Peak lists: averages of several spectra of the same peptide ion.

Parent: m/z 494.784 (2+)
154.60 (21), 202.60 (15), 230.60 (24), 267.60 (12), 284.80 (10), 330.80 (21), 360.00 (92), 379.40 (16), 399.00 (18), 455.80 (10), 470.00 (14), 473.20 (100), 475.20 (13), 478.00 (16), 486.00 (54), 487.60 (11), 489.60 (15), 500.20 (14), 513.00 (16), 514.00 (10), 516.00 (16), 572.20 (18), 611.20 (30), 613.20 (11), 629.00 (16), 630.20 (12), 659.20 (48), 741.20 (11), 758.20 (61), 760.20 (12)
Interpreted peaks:
473.20 → y(4)
360.00 → y(3)
758.20 → y(7)
486.00 → precursor-H2O++
659.20 → y(6)
611.20 → b(6)-H2O
399.00 → b(4)-H2O
572.20 → y(5)
516.00 → b(5)
629.00 → b(6)
741.20 → y(7)-NH3
Call: VMVSVLGQR
How sure: confident
Modifications: none | Molecular formula: C42H77N13O12S | Share of listed intensity explained: 63% | Bonds covered: 5 of 8 | Order not fixed by the main ion series: V1-M2, G7-R9

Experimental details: Sample: Danio rerio. The spectra were recorded with CID fragmentation. The fragment scans are low resolution (about ±0.5 m/z).